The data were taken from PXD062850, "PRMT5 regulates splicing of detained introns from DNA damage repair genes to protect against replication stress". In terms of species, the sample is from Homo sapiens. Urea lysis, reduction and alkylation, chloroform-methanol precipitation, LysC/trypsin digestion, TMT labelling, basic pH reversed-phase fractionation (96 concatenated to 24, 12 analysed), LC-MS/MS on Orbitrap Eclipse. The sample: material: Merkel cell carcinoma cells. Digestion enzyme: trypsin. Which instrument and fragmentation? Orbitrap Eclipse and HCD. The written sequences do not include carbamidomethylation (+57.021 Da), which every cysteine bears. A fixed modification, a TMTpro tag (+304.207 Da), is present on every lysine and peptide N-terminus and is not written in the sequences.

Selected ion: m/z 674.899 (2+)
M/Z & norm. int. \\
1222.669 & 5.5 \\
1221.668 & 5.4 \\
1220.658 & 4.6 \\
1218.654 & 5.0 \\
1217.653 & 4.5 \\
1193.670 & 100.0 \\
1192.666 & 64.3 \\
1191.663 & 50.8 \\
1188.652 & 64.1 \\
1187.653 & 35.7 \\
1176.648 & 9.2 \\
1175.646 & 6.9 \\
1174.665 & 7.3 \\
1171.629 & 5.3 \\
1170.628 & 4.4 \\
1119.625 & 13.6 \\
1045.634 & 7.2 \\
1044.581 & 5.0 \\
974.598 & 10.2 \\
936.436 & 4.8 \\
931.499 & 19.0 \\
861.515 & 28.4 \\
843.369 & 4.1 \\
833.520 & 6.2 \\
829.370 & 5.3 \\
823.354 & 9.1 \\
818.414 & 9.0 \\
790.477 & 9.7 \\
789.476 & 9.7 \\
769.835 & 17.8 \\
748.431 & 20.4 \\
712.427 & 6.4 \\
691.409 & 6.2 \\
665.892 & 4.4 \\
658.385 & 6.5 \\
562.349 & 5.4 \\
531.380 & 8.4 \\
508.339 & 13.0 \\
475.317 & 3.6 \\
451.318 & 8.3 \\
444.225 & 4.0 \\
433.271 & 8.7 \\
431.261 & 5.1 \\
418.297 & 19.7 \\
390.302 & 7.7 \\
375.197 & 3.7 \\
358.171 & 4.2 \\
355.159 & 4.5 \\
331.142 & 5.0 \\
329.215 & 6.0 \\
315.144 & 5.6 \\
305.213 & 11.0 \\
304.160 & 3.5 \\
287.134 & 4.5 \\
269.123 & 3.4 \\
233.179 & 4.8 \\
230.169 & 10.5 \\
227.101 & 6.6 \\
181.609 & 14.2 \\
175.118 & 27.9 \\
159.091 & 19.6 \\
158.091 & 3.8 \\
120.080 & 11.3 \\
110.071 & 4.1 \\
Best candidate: LLCGLLAER - 99%
PTMs: only the fixed ones
Calculated mass: 1347.7869 Da
Matched intensity: 27%
Cleavages seen: 8 of 8
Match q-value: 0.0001
Protein match: Macrophage migration inhibitory factor (MIF, P14174)
Position in protein: 79-87
Residues whose order the peaks leave open: none
Explained peaks:
  158.09 y1-NH3
  175.12 y1
  287.13 y2-NH3
  304.16 y2
  305.21 whole tag
  331.14 internal LCG
  358.17 y3-NH3
  375.20 y3
  390.30 a1
  418.30 b1
  444.23 internal LCGL
  531.38 b2
  658.39 y6
  665.89 precursor-H2O^2+
  691.41 b3
  748.43 b4
  818.41 y7
  833.52 a5
  861.52 b5
  931.50 y8
  974.60 b6
  1045.63 b7